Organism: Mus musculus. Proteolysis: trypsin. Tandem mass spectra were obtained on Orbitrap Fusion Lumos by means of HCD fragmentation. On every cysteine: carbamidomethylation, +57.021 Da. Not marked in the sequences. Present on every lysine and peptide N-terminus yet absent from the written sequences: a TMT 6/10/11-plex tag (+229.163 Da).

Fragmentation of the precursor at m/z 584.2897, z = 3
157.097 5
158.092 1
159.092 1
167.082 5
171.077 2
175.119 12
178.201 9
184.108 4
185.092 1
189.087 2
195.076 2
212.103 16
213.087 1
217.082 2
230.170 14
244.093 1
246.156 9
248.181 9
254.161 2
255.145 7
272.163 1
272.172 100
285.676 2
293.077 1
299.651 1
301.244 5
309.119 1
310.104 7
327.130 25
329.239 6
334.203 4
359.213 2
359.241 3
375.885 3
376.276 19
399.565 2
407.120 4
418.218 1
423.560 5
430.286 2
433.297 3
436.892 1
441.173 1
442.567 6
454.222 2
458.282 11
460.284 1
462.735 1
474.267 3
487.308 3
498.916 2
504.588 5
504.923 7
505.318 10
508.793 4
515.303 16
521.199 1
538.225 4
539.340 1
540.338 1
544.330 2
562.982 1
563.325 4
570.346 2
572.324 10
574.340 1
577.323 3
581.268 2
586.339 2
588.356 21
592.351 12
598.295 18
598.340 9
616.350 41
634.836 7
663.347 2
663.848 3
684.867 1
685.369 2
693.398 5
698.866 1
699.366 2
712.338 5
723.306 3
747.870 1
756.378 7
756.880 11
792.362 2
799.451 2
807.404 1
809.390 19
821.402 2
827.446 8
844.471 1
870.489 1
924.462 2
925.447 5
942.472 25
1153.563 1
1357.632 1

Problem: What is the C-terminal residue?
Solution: Arginine, R.

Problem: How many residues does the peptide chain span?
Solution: A total of 14 residues.

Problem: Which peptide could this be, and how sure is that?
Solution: VEGTPNDPNPNDPR
Confidence in the match: very strong

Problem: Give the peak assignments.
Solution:
272.172	y2
616.350	b4
327.130	internal PND
942.472	b7
588.356	a4
809.390	y7
598.295	y5
212.103	internal PN
515.303	b3
230.170	whole tag
175.119	y1
458.282	b2
598.340	b4-H2O
827.446	b6
255.145	y2-NH3
329.239	b1
712.338	y6
925.447	b7-NH3
301.244	a1
538.225	internal PNDPN
184.108	internal PN-CO
487.308	a3
924.462	b7-H2O
799.451	a6
430.286	a2
254.161	y2-H2O
581.268	y5-NH3
792.362	y7-NH3
1153.563	b9
158.092	y1-NH3
441.173	internal NDPN
299.651	y5^2+
213.087	internal DP
185.092	internal DP-CO

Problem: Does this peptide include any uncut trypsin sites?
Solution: None present.

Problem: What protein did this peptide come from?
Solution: Mannose-1-phosphate guanylyltransferase regulatory subunit alpha (Gmppa, Q922H4), residues 353 to 366.